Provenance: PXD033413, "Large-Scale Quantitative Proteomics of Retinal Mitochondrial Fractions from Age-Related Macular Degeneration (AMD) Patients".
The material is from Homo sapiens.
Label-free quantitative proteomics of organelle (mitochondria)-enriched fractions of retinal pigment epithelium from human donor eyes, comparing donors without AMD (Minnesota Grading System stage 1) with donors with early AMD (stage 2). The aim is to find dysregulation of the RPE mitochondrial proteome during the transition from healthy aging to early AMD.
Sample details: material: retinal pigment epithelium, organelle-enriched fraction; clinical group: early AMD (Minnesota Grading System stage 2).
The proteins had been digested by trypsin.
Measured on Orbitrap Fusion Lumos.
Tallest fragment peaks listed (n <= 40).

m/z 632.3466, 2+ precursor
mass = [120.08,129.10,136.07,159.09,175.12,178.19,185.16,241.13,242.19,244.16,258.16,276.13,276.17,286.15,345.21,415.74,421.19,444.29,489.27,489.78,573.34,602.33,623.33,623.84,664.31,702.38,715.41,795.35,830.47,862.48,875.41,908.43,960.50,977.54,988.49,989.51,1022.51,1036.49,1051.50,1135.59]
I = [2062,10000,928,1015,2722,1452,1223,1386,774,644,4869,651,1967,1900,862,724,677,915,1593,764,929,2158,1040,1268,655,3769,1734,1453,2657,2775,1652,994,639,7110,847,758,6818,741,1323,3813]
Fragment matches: y1 at 175.12; y5 at 602.33; y6 at 715.41; y7 at 862.48; y8 at 1022.51; y9 at 1135.59; b2 at 242.19; parent-NH3²⁺ at 623.84; internal LC[+57.0215]F at 421.19; immonium F at 120.08
Peptide call: KLC[+57.0215]FLLQADR
Confidence: 99%
Other candidates: nothing close
PTMs: carbamidomethylation on C3 | Calculated monoisotopic mass: 1262.6805 Da | Mass error: -1.5 ppm | Matched intensity: 31% | Backbone bonds with an ion: 6 of 9 | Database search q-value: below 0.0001 | Protein's organism: Homo sapiens | Observed mass: 1262.679 Da | Stretches of unproven order: L6-D9
Probably mixed in: WVFKEEGVLR, charge 2, m/z 631.85; its peaks: b2 at 286.15; y4 at 444.29; y5 at 573.34; y6 at 702.38; y7 at 830.47; y8 at 977.54